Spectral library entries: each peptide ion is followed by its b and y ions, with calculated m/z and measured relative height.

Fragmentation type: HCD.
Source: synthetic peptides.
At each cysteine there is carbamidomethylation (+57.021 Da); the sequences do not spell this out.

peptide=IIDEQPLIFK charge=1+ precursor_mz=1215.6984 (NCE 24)
407.265;4 [y3],
599.304;23 [b5],
617.402;100 [y5],
696.356;12 [b6],
745.461;17 [y6],
809.440;48 [b7],
874.503;36 [y7],
922.524;88 [b8],
989.530;12 [y8],
1069.593;42 [b9]

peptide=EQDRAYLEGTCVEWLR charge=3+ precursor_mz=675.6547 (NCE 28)
175.119;41 [y1],
258.108;5 [b2],
288.203;18 [y2],
431.716;19 [y6++],
438.714;7 [b7++],
474.282;55 [y3],
482.239;12 [y7++],
503.235;16 [b8++],
531.746;7 [b9++],
582.270;26 [b10++],
603.325;100 [y4],
702.393;83 [y5],
763.337;50 [b6],
826.914;7 [y13++],
862.424;73 [y6],
876.421;50 [b7],
884.428;21 [y14++],
963.472;22 [y7],
1005.464;33 [b8],
1020.493;58 [y8],
1062.485;24 [b9],
1149.536;26 [y9],
1163.533;11 [b10]

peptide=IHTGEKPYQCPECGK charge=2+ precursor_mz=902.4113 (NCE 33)
147.113;3 [y1],
204.134;10 [y2],
251.150;100 [b2],
352.198;29 [b3],
364.165;43 [y3],
409.219;5 [b4],
493.208;7 [y4],
538.262;22 [b5],
590.260;60 [y5],
607.785;3 [b10++],
633.784;5 [y10++],
666.357;25 [b6],
720.832;3 [b12++],
726.816;3 [y12++],
750.291;30 [y6],
777.340;31 [y13++],
800.848;4 [b13++],
829.359;5 [b14++],
845.869;37 [y14++],
878.349;8 [y7],
926.473;4 [b8],
1041.413;6 [y8],
1054.532;11 [b9],
1138.466;85 [y9],
1214.562;15 [b10],
1266.561;17 [y10],
1395.603;4 [y11],
1440.658;6 [b12],
1452.625;18 [y12],
1553.672;33 [y13],
1600.688;2 [b13]

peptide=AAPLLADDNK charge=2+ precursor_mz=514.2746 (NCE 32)
143.081;10 [b2],
147.113;5 [y1],
240.134;9 [b3],
261.156;31 [y2],
338.169;1 [y6++],
353.218;4 [b4],
376.183;12 [y3],
394.711;1 [y7++],
443.237;77 [y8++],
466.302;2 [b5],
478.756;1 [y9++],
491.210;14 [y4],
537.340;1 [b6],
562.247;44 [y5],
675.331;100 [y6],
788.415;39 [y7],
885.468;23 [y8],
956.505;1 [y9]

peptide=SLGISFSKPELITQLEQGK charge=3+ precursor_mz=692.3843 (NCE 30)
147.113;7 [y1],
201.123;26 [b2],
204.134;5 [y2],
258.145;25 [b3],
332.193;6 [y3],
371.229;5 [b4],
402.217;3 [y7++],
458.261;1 [b5],
461.235;5 [y4],
574.320;6 [y5],
605.329;2 [b6],
628.348;4 [y11++],
692.361;100 [b7],
702.378;5 [y6],
735.912;4 [y13++],
803.426;14 [y7],
809.446;7 [y14++],
852.962;27 [y15++],
909.504;4 [y16++],
916.510;5 [y8],
917.509;4 [b9],
938.015;23 [y17++],
1159.636;3 [b11],
1255.689;11 [y11]